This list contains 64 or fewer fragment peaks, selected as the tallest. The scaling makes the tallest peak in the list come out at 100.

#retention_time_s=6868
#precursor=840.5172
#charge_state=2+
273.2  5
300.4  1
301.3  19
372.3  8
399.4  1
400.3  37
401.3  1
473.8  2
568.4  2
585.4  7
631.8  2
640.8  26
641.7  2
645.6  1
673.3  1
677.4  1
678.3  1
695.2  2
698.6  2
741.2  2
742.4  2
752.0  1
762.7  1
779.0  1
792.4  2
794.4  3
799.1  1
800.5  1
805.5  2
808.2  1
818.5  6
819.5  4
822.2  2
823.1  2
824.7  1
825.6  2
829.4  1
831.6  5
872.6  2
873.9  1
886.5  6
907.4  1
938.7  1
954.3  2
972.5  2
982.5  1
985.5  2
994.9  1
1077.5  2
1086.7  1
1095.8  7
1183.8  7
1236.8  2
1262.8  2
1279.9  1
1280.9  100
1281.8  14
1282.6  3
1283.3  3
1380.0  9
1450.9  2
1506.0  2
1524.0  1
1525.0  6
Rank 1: (tmt)-AVPPTVSTIPTLVR, 99%
Modified residues: a TMT 6/10/11-plex tag on the N-terminus
Matched intensity: 74%
From protein: 6-deoxyerythronolide-B synthase EryA1 (PAPYR_2110, A0ABQ8UUU9)
Position in protein: 1689-1702
Species: Paratrimastix pyriformis
Neutral mass: 1679.020 Da
Marked peaks: 273.2 = a1, 301.3 = b1, 372.3 = a2, 400.3 = b2, 401.3 = b2 M+1, 568.4 = y5-NH3, 585.4 = y5, 640.8 = y12^2, 794.4 = b6, 831.6 = p-H2O^2, 886.5 = y8, 985.5 = y9, 1095.8 = b9, 1183.8 = y11, 1280.9 = y12, 1281.8 = y12 M+1, 1380.0 = y13

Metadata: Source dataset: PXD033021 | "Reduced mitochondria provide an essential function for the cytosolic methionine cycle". Sample species: Paratrimastix pyriformis. Sample details: material: cells; tmt channels: differential centrifugation subcellular fractions (LOPIT). Protein cleavage by trypsin. Spectra were recorded on Orbitrap Fusion using CID fragmentation. Fragment tolerance: 0.5 m/z.